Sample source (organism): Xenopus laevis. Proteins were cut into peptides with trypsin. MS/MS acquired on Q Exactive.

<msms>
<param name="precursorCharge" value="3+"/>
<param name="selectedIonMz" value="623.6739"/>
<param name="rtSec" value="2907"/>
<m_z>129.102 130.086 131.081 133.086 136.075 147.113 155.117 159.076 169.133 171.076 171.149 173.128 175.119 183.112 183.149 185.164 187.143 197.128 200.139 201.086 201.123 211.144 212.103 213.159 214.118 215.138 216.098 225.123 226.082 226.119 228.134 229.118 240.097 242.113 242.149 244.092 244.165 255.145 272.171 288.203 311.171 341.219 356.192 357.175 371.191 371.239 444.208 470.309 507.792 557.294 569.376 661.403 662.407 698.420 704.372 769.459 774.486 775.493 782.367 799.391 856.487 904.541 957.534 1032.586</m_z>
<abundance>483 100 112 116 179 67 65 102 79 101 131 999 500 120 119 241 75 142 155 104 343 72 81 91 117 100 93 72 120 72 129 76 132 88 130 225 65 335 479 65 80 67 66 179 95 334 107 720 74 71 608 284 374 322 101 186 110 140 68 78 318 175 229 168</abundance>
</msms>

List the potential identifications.
#1 TVNELQNLTSAEVVVPR (confident, 99%)

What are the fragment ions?
131.08 [int. SA-CO], 159.08 [int. SA], 169.13 [int. VP-CO], 173.13 [a2], 175.12 [y1], 183.11 [b2-H2O], 187.14 [int. LT-CO], 197.13 [int. VP], 200.14 [int. NL-CO], 201.09 [int. AE], 201.12 [b2], 214.12 [int. VN], 215.14 [int. LT], 216.10 [int. NE-CO], 226.08 [int. NE-H2O], 228.13 [int. NL], 229.12 [int. EV], 242.15 [int. LQ], 244.09 [int. NE], 255.15 [y2-NH3], 272.17 [y2], 356.19 [int. LQN], 357.18 [int. NEL], 371.19 [int. ELQ], 371.24 [y3], 444.21 [b4], 470.31 [y4], 557.29 [b5], 569.38 [y5], 698.42 [y6], 769.46 [y7], 782.37 [b7-NH3], 799.39 [b7], 856.49 [y8], 957.53 [y9]

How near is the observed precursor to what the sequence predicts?
The mass error is -0.3 ppm, as the calculated m/z is 623.6741.

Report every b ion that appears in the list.
b2, b4, b5 and b7.